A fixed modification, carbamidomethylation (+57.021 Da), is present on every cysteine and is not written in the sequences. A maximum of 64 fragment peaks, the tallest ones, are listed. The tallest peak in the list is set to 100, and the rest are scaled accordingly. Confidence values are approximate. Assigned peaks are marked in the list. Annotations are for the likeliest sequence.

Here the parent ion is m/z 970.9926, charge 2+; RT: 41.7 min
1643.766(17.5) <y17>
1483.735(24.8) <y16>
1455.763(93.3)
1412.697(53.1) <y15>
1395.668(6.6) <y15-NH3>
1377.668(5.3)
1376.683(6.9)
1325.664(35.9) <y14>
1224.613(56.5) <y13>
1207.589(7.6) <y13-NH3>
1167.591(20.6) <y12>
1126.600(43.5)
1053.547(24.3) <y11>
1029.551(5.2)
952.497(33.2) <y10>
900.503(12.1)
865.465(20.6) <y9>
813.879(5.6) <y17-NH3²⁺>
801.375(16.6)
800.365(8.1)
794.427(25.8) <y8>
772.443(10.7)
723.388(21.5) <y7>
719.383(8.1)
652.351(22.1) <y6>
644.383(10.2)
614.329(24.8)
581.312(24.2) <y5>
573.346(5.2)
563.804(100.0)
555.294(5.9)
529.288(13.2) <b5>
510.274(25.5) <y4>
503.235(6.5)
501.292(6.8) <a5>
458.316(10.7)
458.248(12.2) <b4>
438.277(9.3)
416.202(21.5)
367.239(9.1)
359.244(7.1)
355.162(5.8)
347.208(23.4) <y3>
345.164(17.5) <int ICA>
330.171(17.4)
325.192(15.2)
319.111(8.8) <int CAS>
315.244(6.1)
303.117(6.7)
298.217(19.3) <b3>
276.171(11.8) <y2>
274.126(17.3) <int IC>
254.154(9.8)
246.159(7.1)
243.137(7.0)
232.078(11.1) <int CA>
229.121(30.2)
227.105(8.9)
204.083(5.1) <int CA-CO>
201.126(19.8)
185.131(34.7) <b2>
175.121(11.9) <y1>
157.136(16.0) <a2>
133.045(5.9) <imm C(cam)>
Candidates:
  AIICASTGNTSAAAAAYATR: 99%
Theoretical neutral mass: 1939.9422 Da; Mass error: +14.7 ppm; Cleavages seen: 18 of 19; Observed mass: 1939.971 Da; Stretches of unproven order: A1-I2

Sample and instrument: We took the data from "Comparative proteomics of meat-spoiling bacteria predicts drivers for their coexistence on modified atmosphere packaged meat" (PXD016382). Digestion enzyme: trypsin. Spectra from Q Exactive HF-X, fragmentation method HCD.